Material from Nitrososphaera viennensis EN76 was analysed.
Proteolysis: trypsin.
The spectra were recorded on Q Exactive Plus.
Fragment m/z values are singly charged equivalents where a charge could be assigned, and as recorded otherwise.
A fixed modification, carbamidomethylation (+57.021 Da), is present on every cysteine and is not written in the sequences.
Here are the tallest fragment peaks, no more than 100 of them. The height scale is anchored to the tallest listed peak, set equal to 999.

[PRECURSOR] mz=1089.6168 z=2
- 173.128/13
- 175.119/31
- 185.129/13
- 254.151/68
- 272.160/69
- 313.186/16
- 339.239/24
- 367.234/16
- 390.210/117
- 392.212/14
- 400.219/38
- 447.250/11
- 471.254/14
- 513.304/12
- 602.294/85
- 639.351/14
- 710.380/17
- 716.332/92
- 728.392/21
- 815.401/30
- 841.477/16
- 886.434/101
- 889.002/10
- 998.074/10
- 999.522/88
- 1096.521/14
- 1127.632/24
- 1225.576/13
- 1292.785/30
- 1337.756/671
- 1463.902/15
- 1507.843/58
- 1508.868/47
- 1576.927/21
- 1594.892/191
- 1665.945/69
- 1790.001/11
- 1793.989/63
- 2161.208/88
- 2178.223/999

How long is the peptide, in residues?
21 residues long.

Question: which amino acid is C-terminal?
R (arginine).

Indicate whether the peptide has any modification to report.
None.

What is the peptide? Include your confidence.
IASIQASGLPLKLAVNPDTNR
Match confidence: 0.99

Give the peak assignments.
y_1 +R at 175.119, y_3 +TN at 390.210, y_5 +PD at 602.294, y_6 +N at 716.332, y_7 +V at 815.401, y_8 +A at 886.434, y_9 +L at 999.522, y_10 +K at 1127.632, y_12 +PL at 1337.756, y_14 +GL at 1507.843, y_15 +S at 1594.892, y_16 +A at 1665.945, y_17 +Q at 1793.989, b_2 +IA at 185.129, b_3 +S at 272.160, b_5 +IQ at 513.304, b_8 +ASG at 728.392, b_9 +L at 841.477, b_13 at 1292.785, b_16 +AVN at 1576.927, b_3-H2O at 254.151, b_4-H2O at 367.234, b_8-H2O at 710.380, parent at 2178.223, internal IQA at 313.186, internal PLK at 339.239, internal ASIQ at 400.219

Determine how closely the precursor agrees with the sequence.
Calculation gives m/z 1089.6157, hence an error of +1.0 ppm.

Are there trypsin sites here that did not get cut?
1 missed, following K12.